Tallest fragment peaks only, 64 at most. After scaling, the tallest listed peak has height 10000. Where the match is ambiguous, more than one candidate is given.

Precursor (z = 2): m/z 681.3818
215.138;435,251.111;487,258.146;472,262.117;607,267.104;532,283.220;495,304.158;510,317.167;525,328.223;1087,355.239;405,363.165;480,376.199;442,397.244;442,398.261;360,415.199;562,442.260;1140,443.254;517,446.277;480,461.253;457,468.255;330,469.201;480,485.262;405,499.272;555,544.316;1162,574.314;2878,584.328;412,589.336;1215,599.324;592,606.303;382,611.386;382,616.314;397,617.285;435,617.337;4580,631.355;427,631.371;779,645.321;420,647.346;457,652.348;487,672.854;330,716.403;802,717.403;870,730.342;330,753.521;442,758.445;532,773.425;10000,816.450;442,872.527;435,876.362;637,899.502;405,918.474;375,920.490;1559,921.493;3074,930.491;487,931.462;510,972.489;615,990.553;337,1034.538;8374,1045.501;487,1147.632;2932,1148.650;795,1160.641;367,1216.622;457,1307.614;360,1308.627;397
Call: TLINFGVNGSALR (prob. 0.99)
PTMs: none | Chemical formula: C60H100N18O18 | Calculated mass: 1360.7463 Da | Precursor error: +2.0 ppm | Intensity explained: 58% | Backbone bonds with an ion: 7 of 12 | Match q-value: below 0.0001 | Protein match: SusC-like TonB-dependent receptor (Fjoh_3127, A5FF77) | Position in protein: 472-484 | Order taken from the database: T1-L2, N8-G9, S10-R13
Explained peaks:
446.277: y4
617.337: y6
716.403: y7
773.425: y8
920.490: y9
1034.538: y10
1147.632: y11
574.314: y11++
215.138: b2
328.223: b3
442.260: b4
589.336: b5
599.324: y6-H2O
672.854: p-NH3++
262.117: internal NF

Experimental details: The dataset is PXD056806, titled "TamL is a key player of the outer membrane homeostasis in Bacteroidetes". Sample origin: Flavobacterium johnsoniae. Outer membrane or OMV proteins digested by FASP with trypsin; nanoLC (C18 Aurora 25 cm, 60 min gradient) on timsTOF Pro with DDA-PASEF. The sample: medium: CYE medium. The proteins had been digested by trypsin. Which instrument? timsTOF Pro.